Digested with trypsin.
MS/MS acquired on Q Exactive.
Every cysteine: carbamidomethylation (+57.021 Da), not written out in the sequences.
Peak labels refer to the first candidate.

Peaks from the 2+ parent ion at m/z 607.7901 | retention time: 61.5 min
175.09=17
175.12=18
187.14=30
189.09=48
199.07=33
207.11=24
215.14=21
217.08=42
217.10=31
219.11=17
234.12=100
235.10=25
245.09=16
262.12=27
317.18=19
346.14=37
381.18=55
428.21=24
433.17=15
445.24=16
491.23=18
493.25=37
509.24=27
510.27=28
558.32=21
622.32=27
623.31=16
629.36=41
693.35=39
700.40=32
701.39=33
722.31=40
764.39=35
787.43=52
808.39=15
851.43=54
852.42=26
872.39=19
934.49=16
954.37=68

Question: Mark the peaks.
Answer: y(3) = 381.18; y(8) = 851.43; y(8)-CH4SO = 787.43; a(2) = 189.09; b(2) = 217.08; y(6)-CH4SO = 629.36; y(6) = 693.35; b(3)-H2O = 346.14; y(7) = 764.39; b(2)-H2O = 199.07; y(5) = 622.32; y(4) = 509.24; y(5)-CH4SO = 558.32; y(3)-CH4SO = 317.18; y(4)-H2O = 491.23; y(4)-CH4SO = 445.24; y(9)-CH4SO = 934.49; b(4)-H2O = 433.17

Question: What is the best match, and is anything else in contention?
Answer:
- DTFSAAIQSM[Oxidation]K | 99%

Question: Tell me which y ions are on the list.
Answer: y3, y4, y5, y6, y7 and y8.

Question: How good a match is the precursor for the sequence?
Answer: We calculate m/z 607.7897, so the error is +0.6 ppm.

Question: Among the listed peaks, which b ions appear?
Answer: b2.